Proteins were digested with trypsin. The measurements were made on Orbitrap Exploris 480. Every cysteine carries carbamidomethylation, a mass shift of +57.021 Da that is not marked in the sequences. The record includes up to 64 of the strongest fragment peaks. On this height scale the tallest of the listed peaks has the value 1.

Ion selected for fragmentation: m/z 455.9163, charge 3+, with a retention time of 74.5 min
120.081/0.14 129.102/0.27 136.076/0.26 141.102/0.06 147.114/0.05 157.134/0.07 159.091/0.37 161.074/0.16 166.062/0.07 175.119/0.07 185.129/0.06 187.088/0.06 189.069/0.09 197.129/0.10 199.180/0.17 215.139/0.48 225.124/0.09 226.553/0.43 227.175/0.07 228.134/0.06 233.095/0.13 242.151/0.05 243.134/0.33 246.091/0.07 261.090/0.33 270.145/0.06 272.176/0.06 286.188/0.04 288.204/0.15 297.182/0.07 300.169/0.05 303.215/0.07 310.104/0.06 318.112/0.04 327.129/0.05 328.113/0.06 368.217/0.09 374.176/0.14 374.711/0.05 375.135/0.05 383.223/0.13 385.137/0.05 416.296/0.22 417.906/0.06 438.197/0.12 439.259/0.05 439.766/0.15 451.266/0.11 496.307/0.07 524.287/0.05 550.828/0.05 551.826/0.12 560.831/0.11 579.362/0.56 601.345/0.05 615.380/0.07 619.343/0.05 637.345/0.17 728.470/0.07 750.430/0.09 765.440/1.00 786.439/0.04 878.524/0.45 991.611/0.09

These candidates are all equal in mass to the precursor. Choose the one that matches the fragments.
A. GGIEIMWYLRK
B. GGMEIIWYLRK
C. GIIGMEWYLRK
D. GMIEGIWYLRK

The peptide is GGMEIIWYLRK (B). Matched b and y ions stand at 7 for A, 13 for B, 6 for C and 9 for D.

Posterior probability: 0.99
Marked peaks: 765.440 -> y_5+, 579.362 -> y_4+, 215.139 -> internal EI-CO, 878.524 -> y_6+, 159.091 -> Imm-W, 243.134 -> internal EI, 261.090 -> internal ME, 129.102 -> y_1-H2O+, 136.076 -> Imm-Y, 416.296 -> y_3+, 199.180 -> internal II-CO, 161.074 -> internal GM-CO, 439.766 -> y_6++, 374.176 -> internal MEI, 233.095 -> internal ME-CO, 383.223 -> y_5++, 551.826 -> y_8-H2O++, 560.831 -> y_8++, 225.124 -> internal EI-H2O, 189.069 -> internal GM, 991.611 -> y_7+, 303.215 -> y_2+, 496.307 -> y_7++, 227.175 -> internal II, 246.091 -> b_3+, 272.176 -> internal IW-CO, 417.906 -> y_9+++, 300.169 -> internal IW, 375.135 -> b_4+, 374.711 -> y_5-NH3++, 147.114 -> y_1+, 318.112 -> internal GME, 286.188 -> y_2-NH3+